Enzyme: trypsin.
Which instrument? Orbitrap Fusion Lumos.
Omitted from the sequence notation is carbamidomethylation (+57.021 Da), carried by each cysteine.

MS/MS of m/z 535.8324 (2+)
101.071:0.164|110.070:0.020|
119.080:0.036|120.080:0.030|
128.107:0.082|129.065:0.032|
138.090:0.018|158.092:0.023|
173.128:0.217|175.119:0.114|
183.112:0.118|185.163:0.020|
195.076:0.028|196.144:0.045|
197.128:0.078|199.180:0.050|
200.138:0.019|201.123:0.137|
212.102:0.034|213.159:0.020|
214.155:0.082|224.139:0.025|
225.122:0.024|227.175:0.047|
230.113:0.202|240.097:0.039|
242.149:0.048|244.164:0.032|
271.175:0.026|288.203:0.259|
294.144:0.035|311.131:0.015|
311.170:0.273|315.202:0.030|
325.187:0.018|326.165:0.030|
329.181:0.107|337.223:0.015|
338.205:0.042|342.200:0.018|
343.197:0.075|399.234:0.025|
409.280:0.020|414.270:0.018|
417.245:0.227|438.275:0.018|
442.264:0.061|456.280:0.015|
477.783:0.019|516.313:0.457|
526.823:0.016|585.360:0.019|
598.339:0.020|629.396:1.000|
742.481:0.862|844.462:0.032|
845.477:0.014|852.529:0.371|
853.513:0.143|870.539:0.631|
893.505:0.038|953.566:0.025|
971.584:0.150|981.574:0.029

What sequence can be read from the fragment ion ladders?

Neutral precursor mass: 1069.650 Da, from m/z 535.8324 at charge 2+.

From the C-terminus, the y series, with water plus one proton (19.018) as its origin:
y1 175.119: +156.101 = R
y2 288.203: +113.084 = L/I
y3 417.245: +129.042 = E
y4 516.313: +99.068 = V
y5 629.396: +113.083 = L/I
y6 742.481: +113.085 = L/I
y7 870.539: +128.058 = Q
y8 971.584: +101.045 = T
End of the y ladder to MH+: 99.07 = V

Start at 1.007 (a proton) and follow the b series from the N-terminus:
b2 201.123: +200.116 = maybe L/I + S, or T + V; order not shown
b3 329.181: +128.058 = Q
b4 442.264: +113.083 = L/I

Assigned peptide VTQILVELR, theoretical mass 1069.650 Da. The ladders do not distinguish L from I.

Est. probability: 99%
Peak identities: {"175.119": "y1", "288.203": "y2", "417.245": "y3", "516.313": "y4", "629.396": "y5", "315.202": "y5++", "742.481": "y6", "870.539": "y7", "971.584": "y8", "201.123": "b2", "329.181": "b3", "442.264": "b4", "158.092": "y1-NH3", "271.175": "y2-NH3", "399.234": "y3-H2O", "852.529": "y7-H2O", "853.513": "y7-NH3", "477.783": "y8-NH3++", "183.112": "b2-H2O", "311.170": "b3-H2O", "173.128": "a2", "414.270": "a4", "526.823": "precursor-H2O++", "185.163": "int(LV-CO)", "199.180": "int(IL-CO)", "212.102": "int(TQ-H2O)", "213.159": "int(LV)", "214.155": "int(QI-CO)", "227.175": "int(IL)", "230.113": "int(TQ)", "242.149": "int(QI)", "325.187": "int(TQI-H2O)", "342.200": "int(LVE)", "343.197": "int(TQI)", "456.280": "int(TQIL)", "101.071": "imm(Q)"}